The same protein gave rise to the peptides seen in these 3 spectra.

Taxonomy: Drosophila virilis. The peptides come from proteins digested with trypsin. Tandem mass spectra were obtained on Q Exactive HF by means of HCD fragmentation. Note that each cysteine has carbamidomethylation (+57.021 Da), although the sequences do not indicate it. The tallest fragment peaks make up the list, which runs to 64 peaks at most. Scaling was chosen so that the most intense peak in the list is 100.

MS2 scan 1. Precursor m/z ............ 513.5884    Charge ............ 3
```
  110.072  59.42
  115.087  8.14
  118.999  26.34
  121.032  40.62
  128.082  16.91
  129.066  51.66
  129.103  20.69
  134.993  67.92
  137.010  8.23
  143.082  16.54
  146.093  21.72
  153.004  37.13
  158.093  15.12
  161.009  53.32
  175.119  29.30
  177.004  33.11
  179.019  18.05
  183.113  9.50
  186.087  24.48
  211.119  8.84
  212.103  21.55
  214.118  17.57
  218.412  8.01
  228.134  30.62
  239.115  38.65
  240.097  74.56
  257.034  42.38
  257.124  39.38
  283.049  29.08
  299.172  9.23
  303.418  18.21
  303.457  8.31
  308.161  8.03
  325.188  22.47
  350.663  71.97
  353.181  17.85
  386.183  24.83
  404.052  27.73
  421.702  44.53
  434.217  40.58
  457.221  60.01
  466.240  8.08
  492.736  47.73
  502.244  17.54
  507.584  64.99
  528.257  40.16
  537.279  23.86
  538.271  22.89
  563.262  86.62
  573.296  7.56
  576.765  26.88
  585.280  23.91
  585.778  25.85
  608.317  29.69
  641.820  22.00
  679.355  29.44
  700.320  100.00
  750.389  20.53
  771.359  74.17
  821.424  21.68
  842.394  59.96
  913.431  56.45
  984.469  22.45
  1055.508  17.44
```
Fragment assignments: 175.119 y1 +R, 434.217 y3 +MQ, 563.262 y4 +E, 700.320 y5 +H, 350.663 y5²⁺, 771.359 y6 +A, 386.183 y6²⁺, 842.394 y7 +A, 421.702 y7²⁺, 913.431 y8 +A, 457.221 y8²⁺, 984.469 y9 +A, 492.736 y9²⁺, 1055.508 y10 +A, 528.257 y10²⁺, 585.280 y11²⁺ +N, 641.820 y12²⁺ +L, 257.124 b2 +QQ, 158.093 y1-NH3, 576.765 y11-NH3²⁺, 239.115 b2-H2O, 240.097 b2-NH3, 353.181 b3-NH3, 466.240 b4-H2O, 537.279 b5-H2O, 608.317 b6-H2O, 679.355 b7-H2O, 750.389 b8-H2O, 821.424 b9-H2O, 507.584 parent-H2O³⁺, 115.087 int AA-CO, 143.082 int AA, 186.087 int NA, 214.118 int AAA, 228.134 int LN, 299.172 int LNA, 110.072 immonium H, 585.778 y11²⁺ isotope
Putative IDs:
  QQLNAAAAAHEMQR	confident, 99%

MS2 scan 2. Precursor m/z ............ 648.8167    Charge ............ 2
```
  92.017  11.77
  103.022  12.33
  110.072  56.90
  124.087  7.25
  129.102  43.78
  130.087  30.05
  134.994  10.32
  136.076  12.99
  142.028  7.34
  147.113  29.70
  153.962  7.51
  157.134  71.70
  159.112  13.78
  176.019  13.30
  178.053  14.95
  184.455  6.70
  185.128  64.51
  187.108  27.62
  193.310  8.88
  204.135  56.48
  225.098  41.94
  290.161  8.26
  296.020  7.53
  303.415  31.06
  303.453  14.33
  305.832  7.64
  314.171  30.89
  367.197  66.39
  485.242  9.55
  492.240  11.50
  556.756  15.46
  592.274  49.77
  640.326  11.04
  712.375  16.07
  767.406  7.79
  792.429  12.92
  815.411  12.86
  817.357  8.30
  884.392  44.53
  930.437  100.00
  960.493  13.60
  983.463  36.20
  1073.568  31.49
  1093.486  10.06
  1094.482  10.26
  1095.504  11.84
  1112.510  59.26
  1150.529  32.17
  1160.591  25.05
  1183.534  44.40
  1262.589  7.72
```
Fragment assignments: 147.113 y1 +K, 204.135 y2 +G, 367.197 y3 +Y, 884.392 y7, 983.463 y8 +V, 492.240 y8²⁺, 1112.510 y9 +E, 556.756 y9²⁺, 1183.534 y10 +A, 592.274 y10²⁺, 185.128 b2 +IA, 314.171 b3 +E, 815.411 b7, 930.437 b8 +D, 1093.486 b9 +Y, 1150.529 b10 +G, 129.102 y1-H2O, 130.087 y1-NH3, 187.108 y2-NH3, 1094.482 y9-H2O, 157.134 a2, 136.076 immonium Y
Putative IDs:
  IAEVMRDDYGK	confident, 99%

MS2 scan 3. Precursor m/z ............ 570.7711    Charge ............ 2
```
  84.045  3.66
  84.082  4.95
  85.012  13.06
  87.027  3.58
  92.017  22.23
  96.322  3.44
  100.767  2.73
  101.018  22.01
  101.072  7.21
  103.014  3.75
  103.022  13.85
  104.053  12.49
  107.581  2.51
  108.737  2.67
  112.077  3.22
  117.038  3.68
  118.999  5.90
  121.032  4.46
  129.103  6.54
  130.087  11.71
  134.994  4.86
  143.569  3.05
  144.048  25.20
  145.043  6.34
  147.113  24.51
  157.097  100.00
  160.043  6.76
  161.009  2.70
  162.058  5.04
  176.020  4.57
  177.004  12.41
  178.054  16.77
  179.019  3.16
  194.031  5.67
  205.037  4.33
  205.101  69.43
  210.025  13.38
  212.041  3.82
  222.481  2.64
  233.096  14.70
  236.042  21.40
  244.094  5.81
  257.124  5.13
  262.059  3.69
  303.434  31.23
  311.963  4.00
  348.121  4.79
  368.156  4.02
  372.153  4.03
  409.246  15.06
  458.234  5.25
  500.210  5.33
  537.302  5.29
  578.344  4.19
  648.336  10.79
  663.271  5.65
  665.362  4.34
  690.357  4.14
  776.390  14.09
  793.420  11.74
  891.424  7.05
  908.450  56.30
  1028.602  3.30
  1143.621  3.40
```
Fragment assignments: 147.113 y1 +K, 409.246 y3 +YV, 537.302 y4 +Q, 665.362 y5 +Q, 793.420 y6 +Q, 908.450 y7 +D, 233.096 b2 +TM, 348.121 b3 +D, 129.103 y1-H2O, 130.087 y1-NH3, 648.336 y5-NH3, 776.390 y6-NH3, 891.424 y7-NH3, 205.101 a2, 372.153 int DQQ, 500.210 int DQQQ, 84.045 immonium Q-NH3, 84.082 immonium K-NH3, 101.072 immonium Q, 104.053 immonium M
Putative IDs:
  TMDQQQYVK	confident, 99%

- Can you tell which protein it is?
  SANT domain-containing protein (Dvir\GJ16605, A0A0Q9W733).